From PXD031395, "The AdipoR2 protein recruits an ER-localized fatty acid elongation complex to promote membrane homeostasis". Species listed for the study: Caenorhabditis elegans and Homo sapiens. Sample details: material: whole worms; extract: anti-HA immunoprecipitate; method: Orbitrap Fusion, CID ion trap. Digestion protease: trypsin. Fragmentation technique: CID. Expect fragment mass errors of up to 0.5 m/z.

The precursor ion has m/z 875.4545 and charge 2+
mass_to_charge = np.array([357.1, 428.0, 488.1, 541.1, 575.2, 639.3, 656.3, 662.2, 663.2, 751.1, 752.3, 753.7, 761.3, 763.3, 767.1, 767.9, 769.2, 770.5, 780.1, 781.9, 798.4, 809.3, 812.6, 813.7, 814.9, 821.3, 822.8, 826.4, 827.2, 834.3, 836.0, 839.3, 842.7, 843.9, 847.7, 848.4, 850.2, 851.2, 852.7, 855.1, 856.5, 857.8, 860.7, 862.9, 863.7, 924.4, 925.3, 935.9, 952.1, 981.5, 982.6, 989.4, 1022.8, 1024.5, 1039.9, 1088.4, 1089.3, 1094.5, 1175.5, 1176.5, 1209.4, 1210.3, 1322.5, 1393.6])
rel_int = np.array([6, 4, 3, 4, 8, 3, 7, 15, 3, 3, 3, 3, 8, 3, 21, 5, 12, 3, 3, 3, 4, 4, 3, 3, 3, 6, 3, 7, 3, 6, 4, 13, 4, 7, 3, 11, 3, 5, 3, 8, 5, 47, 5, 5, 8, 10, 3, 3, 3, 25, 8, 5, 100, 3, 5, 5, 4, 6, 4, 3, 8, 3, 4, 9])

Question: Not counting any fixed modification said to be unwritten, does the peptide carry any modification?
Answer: No modification to report.

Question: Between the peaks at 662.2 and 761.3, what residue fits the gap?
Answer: Spacing 99.1 -> valine (V), residue mass 99.1.

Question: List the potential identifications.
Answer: NEIALDIGYVSSNINK
Confidence: 0.99
Could also be: none

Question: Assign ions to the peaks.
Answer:
488.1 y4
575.2 y5
662.2 y6
761.3 y7
924.4 y8
981.5 y9
1094.5 y10
1209.4 y11
1322.5 y12
1393.6 y13
428.0 b4
541.1 b5
656.3 b6
769.2 b7
826.4 b8
989.4 b9
1088.4 b10
1175.5 b11
639.3 b6-NH3
809.3 b8-NH3
663.2 y6 13C
827.2 b8 13C
925.3 y8 13C
982.6 y9 13C
1089.3 b10 13C
1176.5 b11 13C
1210.3 y11 13C

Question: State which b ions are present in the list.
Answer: b4, b5, b6, b7, b8, b9, b10 and b11.

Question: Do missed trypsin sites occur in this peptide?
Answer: None were missed.